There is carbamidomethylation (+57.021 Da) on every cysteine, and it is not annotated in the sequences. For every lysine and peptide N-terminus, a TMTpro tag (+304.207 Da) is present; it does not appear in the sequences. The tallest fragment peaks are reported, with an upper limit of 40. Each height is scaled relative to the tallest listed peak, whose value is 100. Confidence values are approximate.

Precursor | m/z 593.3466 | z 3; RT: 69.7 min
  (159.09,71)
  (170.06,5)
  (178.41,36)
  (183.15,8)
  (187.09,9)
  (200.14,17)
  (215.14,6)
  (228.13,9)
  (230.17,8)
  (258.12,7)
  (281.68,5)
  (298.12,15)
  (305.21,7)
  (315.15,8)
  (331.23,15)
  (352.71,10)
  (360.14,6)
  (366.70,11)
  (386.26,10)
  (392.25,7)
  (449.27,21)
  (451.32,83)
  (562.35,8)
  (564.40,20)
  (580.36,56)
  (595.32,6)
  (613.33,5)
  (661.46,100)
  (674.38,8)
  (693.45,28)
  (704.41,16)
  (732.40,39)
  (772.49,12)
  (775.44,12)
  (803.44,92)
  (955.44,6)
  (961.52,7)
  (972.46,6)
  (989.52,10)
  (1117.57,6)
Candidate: SGPWAWQPLK
Estimated confidence: confident
Calculated monoisotopic mass: 1777.0172 Da; Bond coverage: 8 of 9; From protein: F-box only protein 42 (FBXO42, Q6P3S6); Protein positions: 319-328; Organism: Homo sapiens; Termini: one end was not made by the enzyme; Stretches of unproven order: P3-W4
Fragment ions: 661.46 (y(3)); 803.44 (b(5)); 451.32 (y(1)); 159.09 (imm W); 732.40 (b(4)); 449.27 (b(2)); 564.40 (y(2)); 704.41 (a(4)); 331.23 (y(3)++); 775.44 (a(5)); 772.49 (y(4)-NH3); 989.52 (b(6)); 315.15 (int WQ); 305.21 (cleaved tag); 392.25 (b(1)); 258.12 (int WA); 961.52 (a(6)); 1117.57 (b(7))

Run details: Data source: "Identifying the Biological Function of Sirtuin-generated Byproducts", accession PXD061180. Organism: Homo sapiens. Recorded for this sample: strain: HCT116; material: cell lysate; extract: soluble fraction after 48-58 °C heat gradient; multiplexed treatments: water control, O-acetyl-ADP-ribose, ADP-ribose, nicotinamide, NAD, AMP (1 mM each). The digesting enzyme was trypsin. Acquisition: HCD on Orbitrap Fusion Lumos.